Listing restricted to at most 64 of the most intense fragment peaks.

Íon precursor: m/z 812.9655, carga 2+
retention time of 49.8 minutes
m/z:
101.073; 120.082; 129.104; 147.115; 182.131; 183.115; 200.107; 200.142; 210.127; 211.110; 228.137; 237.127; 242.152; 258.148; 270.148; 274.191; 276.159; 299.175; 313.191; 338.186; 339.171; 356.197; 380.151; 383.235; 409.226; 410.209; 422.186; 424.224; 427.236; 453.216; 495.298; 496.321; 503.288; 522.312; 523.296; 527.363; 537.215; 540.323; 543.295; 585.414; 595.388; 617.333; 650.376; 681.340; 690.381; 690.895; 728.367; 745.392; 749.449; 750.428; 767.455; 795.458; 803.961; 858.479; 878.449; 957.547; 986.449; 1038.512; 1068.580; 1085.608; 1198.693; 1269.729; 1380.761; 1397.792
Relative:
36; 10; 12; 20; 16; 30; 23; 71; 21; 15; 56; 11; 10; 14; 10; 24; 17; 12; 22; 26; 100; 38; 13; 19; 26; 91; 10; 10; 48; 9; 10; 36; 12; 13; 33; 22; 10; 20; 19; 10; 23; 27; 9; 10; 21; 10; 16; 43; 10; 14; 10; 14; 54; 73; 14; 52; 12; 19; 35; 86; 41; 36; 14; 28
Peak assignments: a1 101.073, y1-H2O 129.104, y1 147.115, int. QA 200.107, a2 200.142, b2-H2O 210.127, b2-NH3 211.110, b2 228.137, int. IQ 242.152, y2-H2O 258.148, y2 276.159, int. VQA 299.175, int. QAI 313.191, b3-H2O 338.186, b3-NH3 339.171, b3 356.197, b4-H2O 409.226, b4-NH3 410.209, b4 427.236, y4 503.288, b5-H2O 522.312, b5-NH3 523.296, b5 540.323, y5 617.333, b6-H2O 650.376, y6-NH3 728.367, y6 745.392, b7-NH3 750.428, b7 767.455, prec-H2O²⁺ 803.961, y7 858.479, y8 957.547, y9-NH3 1068.580, y9 1085.608, y10 1198.693, y11 1269.729, y12-NH3 1380.761, y12 1397.792
Likeliest peptide: QVQAIQVIQNNIEK
Certainty: secure
PTMs: none; Chemical formula: C70H121N21O23; Mass error: +13.5 ppm; Backbone bonds with an ion: 11 of 13; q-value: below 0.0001; Source protein: 16S rRNA (Guanine(966)-N(2))-methyltransferase RsmD (rsmD, A0A9Q3XV36); Protein positions: 73-86; Taxon: Leuconostoc gasicomitatum; Neutral mass: 1623.916 Da; Order not shown by the fragments: Q1-V2, N11-I12

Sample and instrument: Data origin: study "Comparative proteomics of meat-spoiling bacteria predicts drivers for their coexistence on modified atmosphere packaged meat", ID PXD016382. Recorded for this sample: material: bacterial cells; medium: meat simulation medium; time: exponential growth phase. Peptides were generated by digestion with trypsin. The spectra come from Q Exactive HF-X, and fragmentation was by HCD.